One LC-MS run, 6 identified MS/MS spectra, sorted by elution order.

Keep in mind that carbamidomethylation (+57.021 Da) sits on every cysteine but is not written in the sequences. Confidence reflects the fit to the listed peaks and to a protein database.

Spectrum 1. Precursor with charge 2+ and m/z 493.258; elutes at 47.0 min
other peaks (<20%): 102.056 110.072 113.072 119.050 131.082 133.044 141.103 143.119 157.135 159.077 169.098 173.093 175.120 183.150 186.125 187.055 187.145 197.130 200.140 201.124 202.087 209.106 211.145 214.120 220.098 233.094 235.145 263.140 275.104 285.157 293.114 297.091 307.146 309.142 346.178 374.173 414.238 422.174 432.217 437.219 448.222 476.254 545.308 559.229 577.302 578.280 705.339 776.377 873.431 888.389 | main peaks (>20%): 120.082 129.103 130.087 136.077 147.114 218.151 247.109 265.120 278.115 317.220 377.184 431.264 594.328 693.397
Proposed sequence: Q[Deamidated]YVYNVAK
Est. probability: 99%
Lower-ranked matches: nothing close
Mods: deamidation on Q1
Explained intensity: 68%
Cleavages seen: 6 of 7
Species: Homo sapiens
Identified fragments:
| m/z | ion |
|---|---|
| 102.056 | a1 |
| 129.103 | y1-H2O |
| 130.087 | y1-NH3 |
| 136.077 | imm(Y) |
| 147.114 | y1 |
| 186.125 | int. NV-CO |
| 200.140 | y2-H2O |
| 201.124 | y2-NH3 |
| 214.120 | int. NV |
| 218.151 | y2 |
| 235.145 | int. YV-CO |
| 263.140 | int. YV |
| 265.120 | a2 |
| 275.104 | b2-H2O |
| 278.115 | int. YN |
| 285.157 | int. NVA |
| 293.114 | b2 |
| 317.220 | y3 |
| 374.173 | b3-H2O |
| 377.184 | int. VYN |
| 414.238 | y4-NH3 |
| 431.264 | y4 |
| 448.222 | int. YNVA |
| 476.254 | int. VYNV |
| 577.302 | y5-NH3 |
| 594.328 | y5 |
| 693.397 | y6 |

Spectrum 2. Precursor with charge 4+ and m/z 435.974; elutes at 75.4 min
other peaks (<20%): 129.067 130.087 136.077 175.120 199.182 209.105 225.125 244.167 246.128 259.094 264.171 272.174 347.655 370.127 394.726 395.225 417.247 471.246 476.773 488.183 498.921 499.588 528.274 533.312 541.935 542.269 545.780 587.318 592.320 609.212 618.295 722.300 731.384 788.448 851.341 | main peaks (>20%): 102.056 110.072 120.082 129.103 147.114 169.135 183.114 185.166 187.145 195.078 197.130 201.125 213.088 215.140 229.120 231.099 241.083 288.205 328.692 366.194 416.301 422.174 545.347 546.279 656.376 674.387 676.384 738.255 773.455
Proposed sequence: VQ[Deamidated]EEAHCLVEELRK
Est. probability: 99%
Lower-ranked matches: nothing close
Mods: deamidation on Q2
Explained intensity: 41%
Cleavages seen: 7 of 13
Species: Homo sapiens
Identified fragments:
| m/z | ion |
|---|---|
| 102.056 | imm(E) |
| 110.072 | imm(H) |
| 129.103 | y1-H2O |
| 130.087 | y1-NH3 |
| 147.114 | y1 |
| 201.125 | a2 |
| 229.120 | b2 |
| 264.171 | y4-H2O++ |
| 328.692 | y5-H2O++ |
| 416.301 | y3 |
| 471.246 | int. LVEE |
| 545.347 | y4 |
| 592.320 | y9++ |
| 656.376 | y5-H2O |
| 674.387 | y5 |
| 773.455 | y6 |

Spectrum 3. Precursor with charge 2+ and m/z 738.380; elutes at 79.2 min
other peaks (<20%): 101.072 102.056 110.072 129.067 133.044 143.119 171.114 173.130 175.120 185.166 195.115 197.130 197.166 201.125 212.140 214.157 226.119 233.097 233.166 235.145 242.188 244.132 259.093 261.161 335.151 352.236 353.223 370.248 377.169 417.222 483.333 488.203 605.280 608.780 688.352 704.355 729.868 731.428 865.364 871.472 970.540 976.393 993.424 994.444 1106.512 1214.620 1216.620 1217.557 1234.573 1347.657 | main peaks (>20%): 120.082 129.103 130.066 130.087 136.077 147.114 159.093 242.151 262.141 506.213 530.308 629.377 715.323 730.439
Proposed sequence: KLQIQ[Deamidated]CVVEDDK
Est. probability: 99%
Lower-ranked matches: nothing close
Mods: deamidation on Q5
Explained intensity: 49%
Cleavages seen: 10 of 11
Identified fragments:
| m/z | ion |
|---|---|
| 101.072 | imm(Q) |
| 102.056 | imm(E) |
| 129.103 | y1-H2O |
| 130.087 | y1-NH3 |
| 133.044 | imm(C(cam)) |
| 147.114 | y1 |
| 242.188 | b2 |
| 244.132 | y2-H2O |
| 262.141 | y2 |
| 352.236 | b3-H2O |
| 353.223 | b3-NH3 |
| 370.248 | b3 |
| 377.169 | y3 |
| 483.333 | b4 |
| 488.203 | y4-H2O |
| 506.213 | y4 |
| 605.280 | y5 |
| 608.780 | y10-H2O++ |
| 704.355 | y6 |
| 729.868 | prec-NH3++ |
| 871.472 | b7 |
| 970.540 | b8 |
| 976.393 | y8-NH3 |
| 993.424 | y8 |
| 1106.512 | y9 |
| 1214.620 | b10 |
| 1217.557 | y10-NH3 |
| 1234.573 | y10 |
| 1347.657 | y11 |

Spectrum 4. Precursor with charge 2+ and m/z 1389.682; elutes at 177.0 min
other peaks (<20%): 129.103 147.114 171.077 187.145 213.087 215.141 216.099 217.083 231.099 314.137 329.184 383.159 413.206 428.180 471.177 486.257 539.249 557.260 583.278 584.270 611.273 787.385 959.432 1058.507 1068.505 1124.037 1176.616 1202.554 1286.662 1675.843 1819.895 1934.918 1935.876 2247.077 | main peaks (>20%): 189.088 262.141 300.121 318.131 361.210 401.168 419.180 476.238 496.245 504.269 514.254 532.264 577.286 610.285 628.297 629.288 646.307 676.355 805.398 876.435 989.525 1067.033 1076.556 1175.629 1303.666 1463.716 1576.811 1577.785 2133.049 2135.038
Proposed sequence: TSETINPTDGSVICQVSLAQ[Deamidated]VTDVDK
Est. probability: 99%
Lower-ranked matches: nothing close
Mods: deamidation on Q20
Explained intensity: 86%
Cleavages seen: 21 of 25
Species: Homo sapiens
Identified fragments:
| m/z | ion |
|---|---|
| 129.103 | y1-H2O |
| 147.114 | y1 |
| 171.077 | b2-H2O |
| 187.145 | int. TI-CO |
| 189.088 | b2 |
| 213.087 | int. ET-H2O |
| 215.141 | int. TI |
| 217.083 | int. SE |
| 231.099 | int. ET |
| 262.141 | y2 |
| 300.121 | b3-H2O |
| 314.137 | int. PTD |
| 318.131 | b3 |
| 329.184 | int. TIN |
| 361.210 | y3 |
| 401.168 | b4-H2O |
| 419.180 | b4 |
| 428.180 | int. NPTD |
| 476.238 | y4 |
| 504.269 | a5 |
| 514.254 | b5-H2O |
| 532.264 | b5 |
| 557.260 | int. PTDGSV |
| 577.286 | y5 |
| 628.297 | b6-H2O |
| 629.288 | b6-NH3 |
| 646.307 | b6 |
| 676.355 | y6 |
| 787.385 | y7-H2O |
| 805.398 | y7 |
| 876.435 | y8 |
| 959.432 | b9 |
| 989.525 | y9 |
| 1058.507 | y20-NH3++ |
| 1067.033 | y20++ |
| 1076.556 | y10 |
| 1124.037 | y21++ |
| 1175.629 | y11 |
| 1202.554 | b12 |
| 1286.662 | y12-NH3 |
| 1303.666 | y12 |
| 1463.716 | y13 |
| 1576.811 | y14 |
| 1675.843 | y15 |
| 1819.895 | y17 |
| 2133.049 | y20 |
| 2247.077 | y21 |

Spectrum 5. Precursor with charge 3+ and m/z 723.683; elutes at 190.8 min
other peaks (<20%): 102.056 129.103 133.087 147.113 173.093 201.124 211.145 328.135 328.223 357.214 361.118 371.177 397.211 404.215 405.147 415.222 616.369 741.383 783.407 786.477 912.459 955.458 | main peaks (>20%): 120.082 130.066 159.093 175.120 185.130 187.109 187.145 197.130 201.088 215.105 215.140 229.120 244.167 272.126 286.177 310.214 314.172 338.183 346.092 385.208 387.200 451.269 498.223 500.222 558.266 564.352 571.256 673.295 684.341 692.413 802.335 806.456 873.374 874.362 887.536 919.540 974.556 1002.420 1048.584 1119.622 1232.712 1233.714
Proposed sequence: DVGLPLCQ[Deamidated]ALVEAEDGNPDR
Est. probability: 99%
Lower-ranked matches: nothing close
Mods: deamidation on Q8
Explained intensity: 36%
Cleavages seen: 11 of 19
Species: Homo sapiens
Identified fragments:
| m/z | ion |
|---|---|
| 102.056 | imm(E) |
| 175.120 | y1 |
| 187.109 | a2 |
| 215.105 | b2 |
| 272.126 | b3 |
| 314.172 | int. Q[Deamidated]AL |
| 357.214 | a4 |
| 361.118 | int. CQ[Deamidated]A |
| 371.177 | int. PLC |
| 385.208 | b4 |
| 387.200 | y3 |
| 500.222 | int. PLCQ[Deamidated] |
| 558.266 | y5 |
| 571.256 | int. PLCQ[Deamidated]A |
| 673.295 | y6 |
| 684.341 | int. PLCQ[Deamidated]AL |
| 802.335 | y7 |
| 873.374 | y8 |
| 955.458 | b9 |
| 1002.420 | y9 |

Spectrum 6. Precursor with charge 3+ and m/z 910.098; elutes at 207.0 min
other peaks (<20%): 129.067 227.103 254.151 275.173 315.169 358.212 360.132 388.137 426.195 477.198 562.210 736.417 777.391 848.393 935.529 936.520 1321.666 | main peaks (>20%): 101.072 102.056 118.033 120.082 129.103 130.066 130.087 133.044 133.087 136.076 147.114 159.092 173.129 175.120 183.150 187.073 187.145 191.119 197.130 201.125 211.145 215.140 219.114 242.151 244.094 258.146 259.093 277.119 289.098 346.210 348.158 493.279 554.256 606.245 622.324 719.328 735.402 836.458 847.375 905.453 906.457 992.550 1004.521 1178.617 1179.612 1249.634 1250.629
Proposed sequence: AFEEQ[Deamidated]LQSWCQAAGEGVTLEFAQK
Est. probability: 99%
Lower-ranked matches: nothing close
Mods: deamidation on Q5
Explained intensity: 76%
Cleavages seen: 16 of 23
Species: Homo sapiens
Identified fragments:
| m/z | ion |
|---|---|
| 101.072 | imm(Q) |
| 102.056 | imm(E) |
| 120.082 | imm(F) |
| 129.067 | int. AG |
| 129.103 | y1-H2O |
| 130.087 | y1-NH3 |
| 133.044 | imm(C(cam)) |
| 147.114 | y1 |
| 159.092 | imm(W) |
| 173.129 | int. VT-CO |
| 187.073 | int. GE |
| 187.145 | int. TL-CO |
| 191.119 | a2 |
| 197.130 | int. TL-H2O |
| 201.125 | int. VT |
| 215.140 | int. TL |
| 219.114 | b2 |
| 242.151 | int. LQ |
| 244.094 | int. GEG |
| 258.146 | y2-NH3 |
| 259.093 | int. EE |
| 275.173 | y2 |
| 277.119 | int. FE |
| 289.098 | int. CQ |
| 346.210 | y3 |
| 348.158 | b3 |
| 388.137 | int. EEQ[Deamidated] |
| 477.198 | b4 |
| 493.279 | y4 |
| 562.210 | int. QSWC |
| 606.245 | b5 |
| 622.324 | y5 |
| 719.328 | b6 |
| 735.402 | y6 |
| 836.458 | y7 |
| 935.529 | y8 |
| 992.550 | y9 |
| 1178.617 | y11 |
| 1179.612 | y11 M+1 |
| 1249.634 | y12 |
| 1250.629 | y12 M+1 |

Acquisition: Derived from Homo sapiens. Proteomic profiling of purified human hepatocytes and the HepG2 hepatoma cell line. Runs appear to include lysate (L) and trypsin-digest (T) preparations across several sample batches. Recorded for this sample: method: Q Exactive, LC-MS/MS. The digest was prepared with trypsin. These are HCD spectra.